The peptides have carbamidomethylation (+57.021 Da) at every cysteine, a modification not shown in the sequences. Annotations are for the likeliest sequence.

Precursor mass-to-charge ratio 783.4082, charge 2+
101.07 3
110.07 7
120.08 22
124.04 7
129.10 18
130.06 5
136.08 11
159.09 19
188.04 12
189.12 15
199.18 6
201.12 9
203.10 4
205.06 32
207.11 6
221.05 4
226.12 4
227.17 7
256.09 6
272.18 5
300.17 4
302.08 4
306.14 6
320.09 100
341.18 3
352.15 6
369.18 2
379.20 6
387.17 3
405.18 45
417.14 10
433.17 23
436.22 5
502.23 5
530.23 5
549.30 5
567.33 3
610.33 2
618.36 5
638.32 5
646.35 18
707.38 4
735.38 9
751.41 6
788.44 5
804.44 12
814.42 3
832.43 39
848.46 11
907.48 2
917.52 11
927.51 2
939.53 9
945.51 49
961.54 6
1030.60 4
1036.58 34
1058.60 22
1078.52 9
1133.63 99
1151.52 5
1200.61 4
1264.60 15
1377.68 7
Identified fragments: [(189.12, "y2"), (939.53, "y9"), (1036.58, "y10"), (1133.63, "y11"), (205.06, "b2"), (320.09, "b3"), (433.17, "b4"), (530.23, "b5"), (1078.52, "b11"), (1264.60, "b12"), (1377.68, "b13"), (256.09, "b3-CH4SO"), (302.08, "b3-H2O"), (369.18, "b4-CH4SO"), (1200.61, "b12-CH4SO"), (405.18, "a4"), (502.23, "a5"), (199.18, "int. IL-CO"), (227.17, "int. IL"), (272.18, "int. LW-CO"), (300.17, "int. LW"), (379.20, "int. PPPS"), (436.22, "int. PPPSG"), (549.30, "int. PPSGPL"), (638.32, "int. PSGPLW"), (159.09, "immonium W")]
Leading candidate: GM(+15.99)DIPPPSGPLWILG
Confidence: firm, 99%
Modified residues: oxidation on M2
Chemical formula: C73H112N16O20S
Theoretical neutral mass: 1564.7960 Da
Intensity explained: 57%
Cleavages seen: 8 of 14
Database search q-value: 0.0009
Protein's organism: Mus musculus

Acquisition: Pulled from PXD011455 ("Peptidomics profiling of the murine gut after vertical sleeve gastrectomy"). The sample material stems from Mus musculus. The workflow contained no protease digestion step. Instrument = Q Exactive.